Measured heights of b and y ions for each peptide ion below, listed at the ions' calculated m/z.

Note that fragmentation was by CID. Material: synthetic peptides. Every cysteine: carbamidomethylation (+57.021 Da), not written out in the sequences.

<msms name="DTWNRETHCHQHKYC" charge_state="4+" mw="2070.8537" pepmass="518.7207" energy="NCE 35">
<productMz>1337.544 1200.485 1040.454 1032.414 903.396 872.383 865.882 835.357 802.348 801.834 778.336 735.324 733.305 700.285 673.305 669.276 652.950 635.764 631.945 607.266 600.746 585.240 577.590 534.892 520.731 516.711 489.206 470.207 467.193 452.201 446.520 403.161 401.678 368.166 344.809 342.112 337.156 304.136 291.466 245.780 235.607 217.082 203.093 179.048</productMz>
<rel>1 2 3 2 7 5 1 1 60 3 1 11 10 18 5 100 60 54 99 68 13 95 38 7 3 1 25 37 17 20 10 4 5 18 1 32 3 22 1 1 1 42 1 26</rel>
<annotation>"b10" "b9" "b8" "y7" "b7" "y6" "b13++" "y12++" "b6" "b12++" "y11++" "y5" "b11++" "y10++" "b5" "b10++" "y14+++" "y9++" "b14+++" "y4" "b9++" "y8++" "b13+++" "b12+++" "b8++" "y7++" "b11+++" "y3" "y10+++" "b7++" "b10+++" "b3" "b6++" "y5++" "y7+++" "y2" "b5++" "y4++" "y6+++" "y5+++" "y3++" "b2" "y4+++" "y1"</annotation>
</msms>

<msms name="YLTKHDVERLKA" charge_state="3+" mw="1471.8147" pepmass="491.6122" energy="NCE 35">
<productMz>1095.627 986.494 967.532 857.452 830.473 758.383 715.446 692.391 655.383 643.356 628.343 616.378 598.841 548.317 506.297 493.751 487.335 484.270 429.229 415.740 379.695 378.202 358.227 331.234 308.692 277.155 244.171 218.150 166.121</productMz>
<rel>1 1 6 1 5 12 7 7 31 1 2 12 100 12 1 1 1 30 4 8 7 3 35 1 1 14 1 1 1</rel>
<annotation>"y9" "b8" "y8" "b7" "y7" "b6" "y6" "b11++" "y11++" "b5" "b10++" "y5" "y10++" "y9++" "b4" "b8++" "y4" "y8++" "b7++" "y7++" "b6++" "b3" "y6++" "y3" "y5++" "b2" "y4++" "y2" "y3++"</annotation>
</msms>

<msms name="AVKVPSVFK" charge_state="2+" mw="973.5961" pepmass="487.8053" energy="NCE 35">
<productMz>903.566 828.498 804.498 681.429 676.403 582.361 577.334 495.329 480.282 452.287 414.753 402.753 398.276 393.250 341.218 338.705 299.208 294.181 289.171 171.113 147.113</productMz>
<rel>1 4 30 3 44 1 64 1 1 7 1 100 30 1 1 1 6 5 1 4 1</rel>
<annotation>"y8" "b8" "y7" "b7" "y6" "b6" "y5" "b5" "y4" "y8++" "b8++" "y7++" "b4" "y3" "b7++" "y6++" "b3" "y2" "y5++" "b2" "y1"</annotation>
</msms>